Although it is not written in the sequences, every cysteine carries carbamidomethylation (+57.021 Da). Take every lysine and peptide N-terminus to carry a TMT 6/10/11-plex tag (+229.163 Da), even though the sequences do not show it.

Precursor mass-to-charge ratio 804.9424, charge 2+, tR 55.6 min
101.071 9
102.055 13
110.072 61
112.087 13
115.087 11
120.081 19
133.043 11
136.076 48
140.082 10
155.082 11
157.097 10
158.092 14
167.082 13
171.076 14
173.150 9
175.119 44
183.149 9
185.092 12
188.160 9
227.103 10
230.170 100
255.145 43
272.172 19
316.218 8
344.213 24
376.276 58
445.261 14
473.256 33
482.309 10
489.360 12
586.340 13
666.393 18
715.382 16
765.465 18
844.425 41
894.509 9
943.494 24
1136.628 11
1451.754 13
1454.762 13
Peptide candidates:
1. NELEEVPSPLPR | 99%
Bond coverage: 9 of 11
Termini: one end was not made by the enzyme
Labelled peaks: y1 175.12, y2 272.17, y4 482.31, y6 666.39, y7 765.47, y8 894.51, y10 1136.63, b1 344.21, b2 473.26, b3 586.34, b4 715.38, b5 844.43, b6 943.49, y1-NH3 158.09, y2-NH3 255.15, a1 316.22, a2 445.26, internal PS-CO 157.10, internal PS-H2O 167.08, internal PS 185.09, imm(E) 102.06, imm(R-NH3) 112.09, whole tag 230.17

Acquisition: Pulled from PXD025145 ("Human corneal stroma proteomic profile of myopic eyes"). Species of origin: Homo sapiens. Cross-sectional case-control study comparing the corneal stroma proteome of eyes with low versus high myopia, using lenticules removed during small incision lenticule extraction surgery. Nine eyes per group were pooled into three mixtures per group, labelled with TMT and analysed together in one multiplex split into fractions; key proteins were validated by PRM. Sample conditions: run type: fraction series; material: corneal stroma tissue (surgical lenticule); clinical group: myopia; tmt channels: low myopia (3 pools) and high myopia (3 pools); fraction: fraction 2. Peptides were generated by digestion with trypsin. Note that the data were acquired on Q Exactive with HCD fragmentation.